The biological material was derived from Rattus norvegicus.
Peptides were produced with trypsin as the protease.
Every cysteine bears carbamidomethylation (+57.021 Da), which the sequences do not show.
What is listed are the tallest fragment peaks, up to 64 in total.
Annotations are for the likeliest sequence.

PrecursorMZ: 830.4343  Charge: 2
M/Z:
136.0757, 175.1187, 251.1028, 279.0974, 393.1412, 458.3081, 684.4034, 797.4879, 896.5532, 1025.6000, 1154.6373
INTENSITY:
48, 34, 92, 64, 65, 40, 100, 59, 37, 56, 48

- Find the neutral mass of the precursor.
  1658.854 Da, from (m/z − 1.00728) × 2.

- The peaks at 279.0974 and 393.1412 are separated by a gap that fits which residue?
  Delta = 114.0438; match: asparagine (N) (residue mass 114.0429).

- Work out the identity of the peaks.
  175.1187 is y1 +R; 458.3081 is y4 +LGI; 684.4034 is y6 +PE; 797.4879 is y7 +L; 896.5532 is y8 +V; 1025.6000 is y9 +E; 1154.6373 is y10 +E; 279.0974 is b2 +DY; 393.1412 is b3 +N; 251.1028 is a2; 136.0757 is imm. Y

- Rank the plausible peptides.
  DYNLEEVLPELGIR (0.99)